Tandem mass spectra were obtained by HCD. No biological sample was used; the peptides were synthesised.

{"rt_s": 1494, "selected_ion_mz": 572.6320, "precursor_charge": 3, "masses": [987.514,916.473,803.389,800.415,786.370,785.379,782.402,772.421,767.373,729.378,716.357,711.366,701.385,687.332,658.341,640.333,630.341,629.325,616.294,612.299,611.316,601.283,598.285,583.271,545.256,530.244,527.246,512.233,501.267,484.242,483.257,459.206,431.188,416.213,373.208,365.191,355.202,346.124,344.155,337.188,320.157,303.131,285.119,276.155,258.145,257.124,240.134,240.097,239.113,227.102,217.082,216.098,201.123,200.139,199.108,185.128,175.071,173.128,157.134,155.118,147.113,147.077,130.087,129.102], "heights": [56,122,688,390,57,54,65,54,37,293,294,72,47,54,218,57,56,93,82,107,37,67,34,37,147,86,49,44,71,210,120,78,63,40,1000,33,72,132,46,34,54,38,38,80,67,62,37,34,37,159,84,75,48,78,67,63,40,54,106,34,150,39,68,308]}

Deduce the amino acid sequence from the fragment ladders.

With a charge of 3+, the precursor at m/z 572.6320 amounts to 1714.874 Da as a neutral molecule.

y series read C-terminus first; origin at water plus a proton (19.018):
y1 147.113: +128.095 = K
y2 276.155: +129.042 = E
y3 373.208: +97.053 = P
y4 501.267: +128.059 = Q
y5 629.325: +128.058 = Q
y6 716.357: +87.032 = S
y7 803.389: +87.032 = S
y8 916.473: +113.084 = L/I
y9 987.514: +71.041 = A
Step from the last y ion to MH+: 728.37 = an unassigned stretch

The b series goes from the N-terminus, and its starting value is a proton (1.007):
b2 200.139: +199.132 = maybe A + K; order not shown
b4 416.213: +216.074 = maybe D + T, or E + S; order not shown
b5 545.256: +129.043 = E
b6 658.341: +113.085 = L/I
b7 729.378: +71.037 = A
b8 800.415: +71.037 = A

From these steps alone: [199.132 Da][216.074 Da]ELAALSSQQPEK. Any L could be I.

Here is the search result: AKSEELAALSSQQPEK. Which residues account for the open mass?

199.132 = AK (calculated 199.132)
216.074 = SE (calculated 216.075)
Calculated mass 1714.874 Da; observed 1714.874 Da.

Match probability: 99%
Labelled peaks:
mz,ion
147.113,y1
276.155,y2
373.208,y3
501.267,y4
629.325,y5
716.357,y6
803.389,y7
916.473,y8
987.514,y9
200.139,b2
416.213,b4
545.256,b5
658.341,b6
729.378,b7
365.191,b7++
800.415,b8
129.102,y1-H2O
130.087,y1-NH3
258.145,y2-H2O
483.257,y4-H2O
484.242,y4-NH3
611.316,y5-H2O
612.299,y5-NH3
786.370,y7-NH3
527.246,b5-H2O
640.333,b6-H2O
711.366,b7-H2O
782.402,b8-H2O
630.341,a6
701.385,a7
772.421,a8
147.077,SS-CO internal
157.134,LA-CO internal
173.128,LS-CO internal
175.071,SS internal
185.128,LA internal
199.108,PE-CO internal
201.123,LS internal
216.098,SQ internal
217.082,SE internal
227.102,PE internal
257.124,QQ internal
285.119,SSQ-H2O internal
303.131,SSQ internal
344.155,SQQ internal
346.124,SEE internal
431.188,SSQQ internal
459.206,SEEL internal